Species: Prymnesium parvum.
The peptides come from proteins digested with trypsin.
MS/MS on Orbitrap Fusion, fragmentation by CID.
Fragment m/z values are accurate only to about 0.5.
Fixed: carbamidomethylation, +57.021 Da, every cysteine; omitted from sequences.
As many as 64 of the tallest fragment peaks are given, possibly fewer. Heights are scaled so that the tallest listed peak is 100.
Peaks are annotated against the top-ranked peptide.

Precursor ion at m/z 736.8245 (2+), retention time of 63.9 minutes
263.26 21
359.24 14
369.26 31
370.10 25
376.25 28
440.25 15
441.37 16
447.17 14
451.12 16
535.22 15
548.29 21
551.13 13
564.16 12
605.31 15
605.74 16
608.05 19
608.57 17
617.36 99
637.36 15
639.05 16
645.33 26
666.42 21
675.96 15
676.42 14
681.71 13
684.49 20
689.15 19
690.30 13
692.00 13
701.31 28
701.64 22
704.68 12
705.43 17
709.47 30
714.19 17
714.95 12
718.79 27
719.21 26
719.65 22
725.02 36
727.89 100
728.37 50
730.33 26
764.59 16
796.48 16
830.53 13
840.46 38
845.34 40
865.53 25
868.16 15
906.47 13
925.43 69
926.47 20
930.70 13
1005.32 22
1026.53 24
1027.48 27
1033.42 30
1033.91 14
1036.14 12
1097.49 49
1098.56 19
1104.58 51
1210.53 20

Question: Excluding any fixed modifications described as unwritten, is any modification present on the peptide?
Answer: No.

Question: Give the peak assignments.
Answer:
- 263.26: b2
- 376.25: b3
- 447.17: b4
- 548.29: b5
- 605.31: b6
- 666.42: y5
- 727.89: precursor-H2O 2+
- 925.43: y8
- 926.47: y8 isotope
- 1026.53: y9
- 1097.49: y10
- 1098.56: y10 isotope
- 1210.53: y11

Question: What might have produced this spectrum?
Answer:
1) MMIATGSDDNYVR - confident, 99%